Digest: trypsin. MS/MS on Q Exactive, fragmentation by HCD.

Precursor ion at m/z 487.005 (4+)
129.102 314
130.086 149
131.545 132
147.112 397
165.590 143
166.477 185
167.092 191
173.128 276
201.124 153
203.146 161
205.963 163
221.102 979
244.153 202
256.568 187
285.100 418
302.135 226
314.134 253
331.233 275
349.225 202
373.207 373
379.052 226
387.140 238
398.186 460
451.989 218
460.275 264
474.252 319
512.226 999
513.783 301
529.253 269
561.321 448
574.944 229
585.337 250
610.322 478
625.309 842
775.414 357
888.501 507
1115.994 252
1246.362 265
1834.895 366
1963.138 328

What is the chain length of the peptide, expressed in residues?
Its length is 17 residues.

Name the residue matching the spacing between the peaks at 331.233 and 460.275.
The spacing of 129.042 matches glutamate (E), whose residue mass is 129.043.

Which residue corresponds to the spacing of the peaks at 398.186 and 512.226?
They sit 114.040 apart, and that matches asparagine (N) (residue mass 114.043).

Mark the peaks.
ion	m/z
b4+	512.226
b2-CH4SO+	221.102
b5+	625.309
y8+	888.501
y11++	610.322
b3+	398.186
y5+	561.321
b2+	285.100
y1+	147.112
y7+	775.414
y1-H2O+	129.102
internal VT-CO	173.128
y3+	331.233
b9++	529.253
y4+	460.275
internal TEA	302.135
internal VT	201.124
y1-NH3+	130.086

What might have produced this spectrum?
M[+15.9949]HINLTGHHIDVTEALK (99%)